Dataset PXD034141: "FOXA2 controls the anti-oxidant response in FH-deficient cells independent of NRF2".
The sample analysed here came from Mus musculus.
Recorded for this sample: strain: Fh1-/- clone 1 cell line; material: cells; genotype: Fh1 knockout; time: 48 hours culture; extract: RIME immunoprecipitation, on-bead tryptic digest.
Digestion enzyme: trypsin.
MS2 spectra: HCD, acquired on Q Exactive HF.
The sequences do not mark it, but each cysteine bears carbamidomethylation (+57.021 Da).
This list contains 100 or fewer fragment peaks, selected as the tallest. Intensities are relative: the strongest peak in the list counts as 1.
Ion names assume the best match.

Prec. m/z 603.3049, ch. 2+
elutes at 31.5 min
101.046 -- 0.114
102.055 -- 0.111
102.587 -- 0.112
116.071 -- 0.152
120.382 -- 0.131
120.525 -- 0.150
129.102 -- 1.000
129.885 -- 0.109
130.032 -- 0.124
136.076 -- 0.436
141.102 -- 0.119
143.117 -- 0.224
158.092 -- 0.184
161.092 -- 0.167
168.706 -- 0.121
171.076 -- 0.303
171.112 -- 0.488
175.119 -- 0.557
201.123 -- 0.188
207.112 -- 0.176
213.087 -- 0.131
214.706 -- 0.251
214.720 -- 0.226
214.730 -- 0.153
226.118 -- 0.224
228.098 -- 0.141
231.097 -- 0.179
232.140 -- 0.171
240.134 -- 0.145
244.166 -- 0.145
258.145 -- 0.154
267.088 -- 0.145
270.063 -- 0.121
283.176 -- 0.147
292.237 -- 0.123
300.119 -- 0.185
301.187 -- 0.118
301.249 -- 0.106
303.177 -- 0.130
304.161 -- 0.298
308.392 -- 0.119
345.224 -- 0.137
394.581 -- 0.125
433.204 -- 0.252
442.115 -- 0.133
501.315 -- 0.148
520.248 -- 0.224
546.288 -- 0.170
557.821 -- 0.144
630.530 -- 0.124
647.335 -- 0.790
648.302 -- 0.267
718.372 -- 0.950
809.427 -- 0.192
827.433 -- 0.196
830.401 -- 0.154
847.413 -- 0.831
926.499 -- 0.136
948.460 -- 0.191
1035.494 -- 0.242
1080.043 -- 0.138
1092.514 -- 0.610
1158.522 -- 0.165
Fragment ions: 102.06 imm(E), 143.12 a2, 158.09 y1-NH3, 171.11 b2, 175.12 y1, 213.09 int. TE-H2O, 231.10 int. TE, 240.13 b3-H2O, 258.15 b3, 304.16 y2, 433.20 y3, 546.29 y4, 647.34 y5, 718.37 y6, 847.41 y7, 948.46 y8, 1035.49 y9, 1092.51 y10
Peptide: LGSTEATIEER
Posterior probability: 99%
PTMs: none
Monoisotopic mass: 1204.5935 Da
Mass error: +1.4 ppm
Matched intensity: 44%
Protein: WD repeat-containing protein 43 (Wdr43, Q6ZQL4)
Location: 430-440
Species: Mus musculus
Neutral mass: 1204.595 Da
Order not shown by the fragments: none
Likely interfering peptide: VRPASSAASVYAGAGGSGSR, charge 3, m/z 603.31; its peaks: 520.25 y6, 648.30 y8, 827.43 b9, 926.50 b10